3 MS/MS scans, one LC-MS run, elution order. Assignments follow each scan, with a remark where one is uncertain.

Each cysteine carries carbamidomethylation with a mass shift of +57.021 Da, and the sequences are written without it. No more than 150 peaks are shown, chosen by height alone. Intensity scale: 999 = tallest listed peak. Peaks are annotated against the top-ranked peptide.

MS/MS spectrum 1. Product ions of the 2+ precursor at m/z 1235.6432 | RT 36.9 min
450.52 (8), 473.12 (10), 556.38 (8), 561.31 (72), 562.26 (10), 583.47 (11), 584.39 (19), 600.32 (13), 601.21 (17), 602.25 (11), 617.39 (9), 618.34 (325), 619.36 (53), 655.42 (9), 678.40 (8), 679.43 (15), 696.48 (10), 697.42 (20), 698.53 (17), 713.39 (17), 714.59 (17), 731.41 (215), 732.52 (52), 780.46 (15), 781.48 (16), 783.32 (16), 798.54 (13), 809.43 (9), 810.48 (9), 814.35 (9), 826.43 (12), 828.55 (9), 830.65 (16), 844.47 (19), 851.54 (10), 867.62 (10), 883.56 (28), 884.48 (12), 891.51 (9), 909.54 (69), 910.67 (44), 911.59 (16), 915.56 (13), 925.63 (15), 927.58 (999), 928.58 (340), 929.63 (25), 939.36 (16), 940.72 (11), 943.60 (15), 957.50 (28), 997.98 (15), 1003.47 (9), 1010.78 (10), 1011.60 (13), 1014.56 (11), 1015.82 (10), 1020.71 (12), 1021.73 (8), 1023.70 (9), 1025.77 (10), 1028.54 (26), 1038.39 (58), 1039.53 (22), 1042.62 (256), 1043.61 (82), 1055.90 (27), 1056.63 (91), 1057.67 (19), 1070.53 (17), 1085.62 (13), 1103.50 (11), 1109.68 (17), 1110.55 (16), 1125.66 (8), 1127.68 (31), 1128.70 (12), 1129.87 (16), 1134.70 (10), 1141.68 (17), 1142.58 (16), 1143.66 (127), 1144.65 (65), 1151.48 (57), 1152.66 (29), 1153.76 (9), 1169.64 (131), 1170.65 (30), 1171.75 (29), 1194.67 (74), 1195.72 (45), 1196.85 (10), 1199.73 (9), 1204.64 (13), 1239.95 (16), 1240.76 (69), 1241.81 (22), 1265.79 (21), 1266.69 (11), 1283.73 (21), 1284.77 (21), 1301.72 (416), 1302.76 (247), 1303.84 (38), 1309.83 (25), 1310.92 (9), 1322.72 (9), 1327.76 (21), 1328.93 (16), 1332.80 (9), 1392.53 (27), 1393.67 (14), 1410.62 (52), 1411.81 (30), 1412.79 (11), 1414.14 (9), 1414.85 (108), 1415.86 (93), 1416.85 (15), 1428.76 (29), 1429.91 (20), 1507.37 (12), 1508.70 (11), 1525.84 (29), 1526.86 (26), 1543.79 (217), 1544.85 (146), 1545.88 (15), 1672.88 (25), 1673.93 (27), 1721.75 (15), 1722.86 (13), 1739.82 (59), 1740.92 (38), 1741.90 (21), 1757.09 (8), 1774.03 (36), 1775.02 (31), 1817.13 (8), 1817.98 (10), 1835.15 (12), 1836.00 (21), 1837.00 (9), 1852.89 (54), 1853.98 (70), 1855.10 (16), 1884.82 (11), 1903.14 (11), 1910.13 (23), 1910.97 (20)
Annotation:
561.31  y5
618.34  y6 +G
731.41  y7 +L
927.58  y9 +PV
1042.62  y10 +D
1143.66  y11 +T
1301.72  y13 +AS
1414.85  y14 +I
1672.88  y16 +EE
1774.03  y17 +T
1056.63  b9
1169.64  b10 +I
1240.76  b11 +A
1327.76  b12 +S
1428.76  b13 +T
1739.82  b16 +DPV
1852.89  b17 +L
1910.13  b18 +G
1283.73  y13-H2O
1284.77  y13-NH3
1309.83  b12-H2O
1836.00  b17-NH3
1028.54  a9
1543.79  y15 or b14
562.26  y5 M+1
619.36  y6 M+1
732.52  y7 M+1
928.58  y9 M+1
1043.61  y10 M+1
1057.67  b9 M+1
1144.65  y11 M+1
1170.65  b10 M+1
1241.81  b11 M+1
1302.76  y13 M+1
1310.92  b12-H2O M+1
1328.93  b12 M+1
1415.86  y14 M+1
1429.91  b13 M+1
1673.93  y16 M+1
1740.92  b16 M+1
1775.02  y17 M+1
1837.00  b17-NH3 M+1
1853.98  b17 M+1
1910.97  b18 M+1
Ranking:
  LVINQ[+0.9840]QTEEIASTDPVLGPTTSR, 40%
  LVIN[+0.9840]QQTEEIASTDPVLGPTTSR, 40%
  LVINQQ[+0.9840]TEEIASTDPVLGPTTSR, 20%
The site of the modification is ambiguous.

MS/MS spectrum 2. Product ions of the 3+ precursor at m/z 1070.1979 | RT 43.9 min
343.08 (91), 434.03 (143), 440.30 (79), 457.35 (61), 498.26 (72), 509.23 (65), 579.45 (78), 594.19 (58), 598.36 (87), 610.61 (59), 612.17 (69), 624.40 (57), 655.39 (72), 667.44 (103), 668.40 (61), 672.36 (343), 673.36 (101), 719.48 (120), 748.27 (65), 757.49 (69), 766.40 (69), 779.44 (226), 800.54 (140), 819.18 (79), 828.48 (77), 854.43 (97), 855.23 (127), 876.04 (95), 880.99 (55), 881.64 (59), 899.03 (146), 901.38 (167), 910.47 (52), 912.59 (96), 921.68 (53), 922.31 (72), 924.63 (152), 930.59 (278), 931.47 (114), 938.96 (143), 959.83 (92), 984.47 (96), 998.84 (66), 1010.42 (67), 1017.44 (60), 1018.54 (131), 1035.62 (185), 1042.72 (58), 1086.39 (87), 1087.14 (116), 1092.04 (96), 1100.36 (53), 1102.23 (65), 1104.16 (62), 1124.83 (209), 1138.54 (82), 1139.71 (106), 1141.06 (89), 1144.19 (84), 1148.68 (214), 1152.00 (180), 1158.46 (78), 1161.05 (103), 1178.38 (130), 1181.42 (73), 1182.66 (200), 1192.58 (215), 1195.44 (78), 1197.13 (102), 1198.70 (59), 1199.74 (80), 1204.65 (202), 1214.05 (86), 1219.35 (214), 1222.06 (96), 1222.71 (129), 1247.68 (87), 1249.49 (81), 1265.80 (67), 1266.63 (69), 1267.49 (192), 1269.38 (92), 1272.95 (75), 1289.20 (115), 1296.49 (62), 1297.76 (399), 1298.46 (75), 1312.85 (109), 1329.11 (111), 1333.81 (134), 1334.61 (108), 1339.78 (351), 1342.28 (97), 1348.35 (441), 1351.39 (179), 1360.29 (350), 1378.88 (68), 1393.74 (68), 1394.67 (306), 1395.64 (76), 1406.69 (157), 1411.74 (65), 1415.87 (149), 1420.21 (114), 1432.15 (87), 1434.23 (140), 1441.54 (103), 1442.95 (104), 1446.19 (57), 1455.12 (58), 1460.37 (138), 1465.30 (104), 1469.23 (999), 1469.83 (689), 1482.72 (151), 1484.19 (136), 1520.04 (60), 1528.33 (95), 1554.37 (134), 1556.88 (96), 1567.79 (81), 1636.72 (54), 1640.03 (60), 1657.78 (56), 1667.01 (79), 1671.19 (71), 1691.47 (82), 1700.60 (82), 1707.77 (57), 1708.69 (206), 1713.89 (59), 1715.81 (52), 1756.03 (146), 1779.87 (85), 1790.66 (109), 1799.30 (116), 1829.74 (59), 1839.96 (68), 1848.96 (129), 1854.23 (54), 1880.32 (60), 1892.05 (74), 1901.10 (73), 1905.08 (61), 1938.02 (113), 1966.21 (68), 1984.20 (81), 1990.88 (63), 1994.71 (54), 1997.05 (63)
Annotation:
343.08  y3 +APR
457.35  y4 +N
672.36  y7 +GTG
800.54  y8 +Q
984.47  y10 +LA
1199.74  y12 +QS
1312.85  y13 +L
1222.06  y24²⁺
1360.29  y26²⁺ +YL
766.40  b6
1010.42  b8 +EN[+0.9840]
1195.44  b10 +AN
1266.63  b11 +A
1708.69  b15
855.23  b15²⁺
1269.38  b23²⁺
1297.76  b24²⁺ +G
1348.35  b25²⁺ +T
1469.23  b28²⁺ +GNA
440.30  y4-NH3
655.39  y7-NH3
854.43  y9-NH3
1182.66  y12-NH3
1249.49  b11-NH3
1460.37  b28-H2O²⁺
598.36  y6-NH3 or b10²⁺
673.36  y7 M+1
Ranking:
  INVYYLEN[+0.9840]ANAEELASTLQSLAQGTGNAPR, 50%
  INVYYLENAN[+0.9840]AEELASTLQSLAQGTGNAPR, 30%
  IN[+0.9840]VYYLENANAEELASTLQSLAQGTGNAPR, 5%
  another sequence or form, 15%
The site of the modification is ambiguous.

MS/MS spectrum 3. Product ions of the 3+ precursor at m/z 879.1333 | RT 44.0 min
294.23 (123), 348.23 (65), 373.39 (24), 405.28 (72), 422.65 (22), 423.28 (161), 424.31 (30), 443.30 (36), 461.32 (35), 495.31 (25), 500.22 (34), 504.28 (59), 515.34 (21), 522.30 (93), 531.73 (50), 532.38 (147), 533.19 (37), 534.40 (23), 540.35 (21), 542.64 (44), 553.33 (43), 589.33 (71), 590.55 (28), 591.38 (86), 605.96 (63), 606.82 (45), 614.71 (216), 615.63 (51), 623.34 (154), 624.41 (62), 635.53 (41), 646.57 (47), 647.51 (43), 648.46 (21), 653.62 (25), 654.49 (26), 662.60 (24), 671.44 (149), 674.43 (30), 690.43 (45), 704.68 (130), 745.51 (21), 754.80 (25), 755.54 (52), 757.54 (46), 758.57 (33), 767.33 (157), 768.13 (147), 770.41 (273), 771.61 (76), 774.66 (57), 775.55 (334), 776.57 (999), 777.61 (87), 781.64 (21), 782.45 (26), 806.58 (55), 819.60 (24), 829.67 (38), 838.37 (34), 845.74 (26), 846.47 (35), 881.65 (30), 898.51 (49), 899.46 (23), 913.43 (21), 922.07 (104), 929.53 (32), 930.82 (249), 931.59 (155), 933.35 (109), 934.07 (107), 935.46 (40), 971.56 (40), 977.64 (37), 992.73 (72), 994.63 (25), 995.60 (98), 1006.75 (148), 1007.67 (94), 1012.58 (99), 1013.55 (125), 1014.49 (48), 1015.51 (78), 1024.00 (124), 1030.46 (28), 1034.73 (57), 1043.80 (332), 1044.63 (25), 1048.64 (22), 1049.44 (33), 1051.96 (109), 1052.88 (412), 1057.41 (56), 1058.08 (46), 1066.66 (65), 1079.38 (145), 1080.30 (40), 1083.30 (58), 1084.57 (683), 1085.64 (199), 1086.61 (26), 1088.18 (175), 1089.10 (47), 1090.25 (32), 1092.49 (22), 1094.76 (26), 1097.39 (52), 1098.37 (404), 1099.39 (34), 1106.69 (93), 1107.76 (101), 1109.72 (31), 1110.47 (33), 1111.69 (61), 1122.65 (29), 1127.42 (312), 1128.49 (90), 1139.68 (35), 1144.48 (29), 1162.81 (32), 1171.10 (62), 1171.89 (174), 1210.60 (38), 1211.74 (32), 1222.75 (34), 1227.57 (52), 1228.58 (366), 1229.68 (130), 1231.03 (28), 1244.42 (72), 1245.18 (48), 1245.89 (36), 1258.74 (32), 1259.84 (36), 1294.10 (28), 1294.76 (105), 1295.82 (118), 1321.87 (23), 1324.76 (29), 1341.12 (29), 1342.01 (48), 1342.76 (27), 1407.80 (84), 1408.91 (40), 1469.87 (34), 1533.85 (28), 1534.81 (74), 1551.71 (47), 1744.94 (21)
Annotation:
294.23  y2 +FK
423.28  y3 +E
522.30  y4 +V
623.34  y5 +T
770.41  y6 +F
898.51  y7 +Q
1013.55  y8 +N[+0.9840]
1127.42  y9 +N
1228.58  y10 +T
614.71  y10²⁺
671.44  y11²⁺ +I
1551.71  y13 +PL
776.57  y13²⁺
930.82  y16²⁺ +VPI
995.60  y17²⁺ +E
1024.00  y18²⁺ +G
1052.88  y19²⁺ +G
1088.18  y20²⁺ +A
348.23  b3 +AEF
461.32  b4 +L
532.38  b5 +A
589.33  b6 +G
775.55  b8 +GE
971.56  b10 +VP
1084.57  b11 +I
591.38  b12²⁺ +P
1294.76  b13 +L
1407.80  b14 +I
704.68  b14²⁺
933.35  b18²⁺
1171.89  b22²⁺
1110.47  y9-NH3
1210.60  y10-H2O
922.07  y16-H2O²⁺
1043.80  y19-H2O²⁺
1098.37  b21-H2O²⁺
424.31  y3 M+1
533.19  b5 M+1
624.41  y5 M+1
771.61  y6 M+1
899.46  y7 M+1
1014.49  y8 M+1
1085.64  b11 M+1
1128.49  y9 M+1
1211.74  y10-H2O M+1
1229.68  y10 M+1
1408.91  b14 M+1
Ranking:
  AEFLAGGEVPIPLITNN[+0.9840]QFTVEFK, 50%
  AEFLAGGEVPIPLITN[+0.9840]NQFTVEFK, 40%
The site of the modification is ambiguous.

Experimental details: The study identifies the proteins forming slime-secreting nozzle structures in gliding myxobacteria and cyanobacteria. Nozzle-enriched fractions from cell envelopes of Myxococcus xanthus and several filamentous cyanobacteria were purified by density gradients and analysed by mass spectrometry to identify PilQ/GspD family secretins. The sample: organism: Myxococcus xanthus; strain: DK1622; material: cell envelope. Digestion protease: trypsin. Peptides were fragmented with CID and the spectra were recorded on LTQ Orbitrap Elite. Fragment m/z values are accurate only to about 0.5.